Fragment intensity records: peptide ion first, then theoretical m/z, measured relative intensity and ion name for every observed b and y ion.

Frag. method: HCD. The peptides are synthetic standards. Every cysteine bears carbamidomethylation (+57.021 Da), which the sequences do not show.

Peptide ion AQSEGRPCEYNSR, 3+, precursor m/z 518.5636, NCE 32
200.103  10.0 b2
463.195  2.0 y7^2+
539.257  2.0 y4
541.246  1.0 y8^2+
569.757  16.0 y9^2+
634.278  10.0 y10^2+
677.794  100.0 y11^2+
741.823  2.0 y12^2+
925.383  4.0 y7

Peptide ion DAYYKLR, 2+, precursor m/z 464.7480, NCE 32
175.119  15.0 y1
187.071  14.0 b2
288.203  15.0 y2
290.184  7.0 y4^2+
350.135  8.0 b3
371.716  36.0 y5^2+
407.235  16.0 y6^2+
416.298  45.0 y3
579.361  100.0 y4
742.425  51.0 y5
813.462  2.0 y6

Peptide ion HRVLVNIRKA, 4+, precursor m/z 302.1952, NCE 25
147.587  25.0 b2^2+
197.121  16.7 b3^2+
218.150  8.3 y2
253.664  100.0 b4^2+
294.167  16.7 b2
303.198  58.3 b5^2+
330.210  75.0 b8^3+
350.727  16.7 y6^2+
356.905  16.7 y9^3+
360.219  83.3 b6^2+
372.909  25.0 b9^3+
374.251  33.3 y3
393.236  16.7 b3
407.269  16.7 y7^2+
487.335  25.0 y4
506.320  58.3 b4
601.378  33.3 y5
605.388  25.0 b5
700.446  16.7 y6
719.431  8.3 b6

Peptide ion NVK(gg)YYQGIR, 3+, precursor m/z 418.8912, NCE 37
175.119  67.0 y1
214.119  14.0 b2
288.203  11.0 y2
345.224  100.0 y3
456.257  79.0 b3
473.283  59.0 y4
619.320  15.0 b4
636.346  60.0 y5
782.383  10.0 b5
799.410  43.0 y6

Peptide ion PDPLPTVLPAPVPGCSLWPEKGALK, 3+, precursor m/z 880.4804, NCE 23
147.113  2.1 y1
213.087  18.8 b2
310.140  27.1 b3
388.255  2.1 y4
423.224  70.8 b4
464.766  2.1 y8^2+
520.277  4.2 b5
720.393  18.8 b7
721.877  58.3 y13^2+
742.446  20.8 y7
771.411  4.2 y14^2+
819.937  10.4 y15^2+
833.477  25.0 b8
903.982  66.7 y17^2+
928.525  8.3 y8
960.524  31.2 y18^2+
1001.567  12.5 b10
1010.058  4.2 y19^2+
1060.582  4.2 y20^2+
1109.109  100.0 y21^2+
1197.688  16.7 b12
1214.177  6.2 y23^2+
1442.746  14.6 y13
1638.867  2.1 y15
1806.957  4.2 y17

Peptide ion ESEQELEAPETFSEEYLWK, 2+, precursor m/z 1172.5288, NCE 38
147.113  30.3 y1
217.082  70.7 b2
333.192  100.0 y2
346.124  76.8 b3
446.276  42.4 y3
474.183  53.5 b4
603.226  43.4 b5
609.340  66.7 y4
716.310  11.1 b6
738.382  39.4 y5
867.425  8.1 y6
954.457  36.4 y7
1101.525  12.1 y8
1202.573  10.1 y9
1428.668  50.5 y11
1499.705  7.1 y12

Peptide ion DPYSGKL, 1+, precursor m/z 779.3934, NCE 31
213.087  14.0 b2
260.197  15.0 y2
317.218  20.0 y3
376.150  17.0 b3
404.250  42.0 y4
463.182  21.0 b4
520.204  11.0 b5
567.314  14.0 y5
648.299  14.0 b6
664.366  100.0 y6

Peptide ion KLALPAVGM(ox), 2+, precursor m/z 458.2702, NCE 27
166.053  48.0 y1
223.075  100.0 y2
242.186  3.0 b2
313.223  5.0 b3
322.143  19.0 y3
347.237  1.0 b7^2+
375.747  2.0 b8^2+
393.180  4.0 y4
426.307  37.0 b4
490.233  74.0 y5
523.360  3.0 b5
594.397  27.0 b6
603.317  6.0 y6
693.466  61.0 b7
750.487  23.0 b8

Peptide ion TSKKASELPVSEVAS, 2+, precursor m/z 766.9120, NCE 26
177.087  4.0 y2
189.087  3.0 b2
276.155  6.0 y3
317.182  2.0 b3
405.198  2.0 y4
445.277  3.0 b4
471.766  2.0 b9^2+
492.230  6.0 y5
516.314  4.0 b5
521.301  7.0 b10^2+
564.817  8.0 b11^2+
603.346  2.0 b6
629.338  79.0 b12^2+
672.872  2.0 y13^2+
678.872  100.0 b13^2+
688.351  28.0 y7
714.391  82.0 b14^2+
732.389  10.0 b7
801.435  6.0 y8
845.473  42.0 b8
942.525  2.0 b9
1017.510  1.0 y10
1041.594  19.0 b10
1128.626  4.0 b11
1216.642  1.0 y12
1257.668  9.0 b12
1356.737  3.0 b13

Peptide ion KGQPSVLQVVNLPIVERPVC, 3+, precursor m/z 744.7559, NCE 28
179.048  36.0 y1
278.117  2.0 y2
314.182  5.0 b3
355.713  2.0 b7^2+
375.170  4.0 y3
419.743  11.0 b8^2+
469.277  17.0 b9^2+
485.263  42.0 y8^2+
518.811  10.0 b10^2+
531.271  7.0 y4
541.805  6.0 y9^2+
575.833  8.0 b11^2+
597.336  5.0 b6
632.375  29.0 b12^2+
660.313  8.0 y5
710.420  7.0 b7
759.382  23.0 y6
838.478  18.0 b8
872.466  11.0 y7
929.549  4.0 b17^2+
937.547  22.0 b9
969.519  100.0 y8
1036.615  7.0 b10
1082.603  5.0 y9
1150.658  15.0 b11
1196.646  11.0 y10
1263.742  15.0 b12

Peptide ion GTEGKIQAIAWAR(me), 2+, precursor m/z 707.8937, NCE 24
189.135  15.0 y1
260.172  7.0 y2
288.119  5.0 b3
345.140  7.0 b4
446.251  16.0 y3
473.235  22.0 b5
517.288  33.0 y4
535.827  8.0 y9^2+
564.338  60.0 y10^2+
586.320  64.0 b6
628.859  23.0 y11^2+
701.409  47.0 y6
714.378  17.0 b7
785.415  16.0 b8
829.468  100.0 y7
898.499  22.0 b9
942.552  94.0 y8
969.536  8.0 b10
1127.668  7.0 y10
1226.653  5.0 b12

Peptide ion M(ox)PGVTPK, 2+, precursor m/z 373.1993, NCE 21
147.113  13.0 y1
244.166  56.0 y2
245.095  35.0 b2
299.682  43.0 y6^2+
302.117  5.0 b3
345.213  46.0 y3
401.185  10.0 b4
444.282  10.0 y4
501.303  83.0 y5
502.233  13.0 b5
598.356  100.0 y6

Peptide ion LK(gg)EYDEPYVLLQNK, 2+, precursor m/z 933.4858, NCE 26
261.156  23.0 y2
356.229  51.0 b2
389.214  34.0 y3
485.272  53.0 b3
502.298  48.0 y4
615.382  53.0 y5
648.335  14.0 b4
714.451  22.0 y6
763.362  32.0 b5
876.944  33.0 y13^2+
892.405  51.0 b6
974.567  93.0 y8
1103.609  34.0 y9
1152.521  14.0 b8
1218.636  48.0 y10
1251.589  28.0 b9
1364.673  26.0 b10
1381.700  59.0 y11
1510.742  100.0 y12